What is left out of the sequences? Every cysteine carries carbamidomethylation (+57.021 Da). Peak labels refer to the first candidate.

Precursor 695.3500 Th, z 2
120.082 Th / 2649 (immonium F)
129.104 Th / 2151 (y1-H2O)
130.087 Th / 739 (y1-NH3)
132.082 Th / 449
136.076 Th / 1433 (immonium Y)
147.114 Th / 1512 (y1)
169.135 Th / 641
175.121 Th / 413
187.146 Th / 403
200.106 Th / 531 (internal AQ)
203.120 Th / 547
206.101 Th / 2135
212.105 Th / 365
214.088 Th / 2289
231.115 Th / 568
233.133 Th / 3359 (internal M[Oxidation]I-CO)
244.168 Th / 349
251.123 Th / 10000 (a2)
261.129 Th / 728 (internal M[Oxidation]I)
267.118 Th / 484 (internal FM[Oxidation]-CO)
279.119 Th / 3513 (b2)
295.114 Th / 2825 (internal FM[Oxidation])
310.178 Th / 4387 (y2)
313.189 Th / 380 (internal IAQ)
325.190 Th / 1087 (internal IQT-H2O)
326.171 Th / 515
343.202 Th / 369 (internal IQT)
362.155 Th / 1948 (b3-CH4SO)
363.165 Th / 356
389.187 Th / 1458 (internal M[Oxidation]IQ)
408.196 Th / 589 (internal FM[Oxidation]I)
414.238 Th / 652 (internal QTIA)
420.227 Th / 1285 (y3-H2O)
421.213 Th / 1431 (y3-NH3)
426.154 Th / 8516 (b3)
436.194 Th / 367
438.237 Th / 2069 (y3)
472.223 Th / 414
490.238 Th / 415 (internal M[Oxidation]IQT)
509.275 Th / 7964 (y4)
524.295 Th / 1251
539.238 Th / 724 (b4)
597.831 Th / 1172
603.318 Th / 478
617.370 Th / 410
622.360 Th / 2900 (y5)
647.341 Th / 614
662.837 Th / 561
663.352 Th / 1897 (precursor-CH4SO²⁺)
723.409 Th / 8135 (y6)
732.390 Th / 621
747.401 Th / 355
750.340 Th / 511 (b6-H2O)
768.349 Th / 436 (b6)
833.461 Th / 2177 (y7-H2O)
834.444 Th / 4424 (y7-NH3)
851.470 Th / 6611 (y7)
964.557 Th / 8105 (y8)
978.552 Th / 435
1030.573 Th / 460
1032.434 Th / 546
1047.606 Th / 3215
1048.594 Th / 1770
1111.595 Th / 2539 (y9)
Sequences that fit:
  MFM[Oxidation]IQTIAQYK: 90%
Modifications: oxidation on M3 | Chemical formula: C63H100N14O17S2 | Explained intensity: 82% | Cleavages seen: 9 of 10 | From protein: Tyrosine-protein phosphatase non-receptor type 14 (PTPN14, Q15678) | Species: Homo sapiens | Neutral mass: 1388.685 Da

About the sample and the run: Source organism: Homo sapiens. The proteins underwent trypsin digestion. For these spectra the fragmentation method was HCD.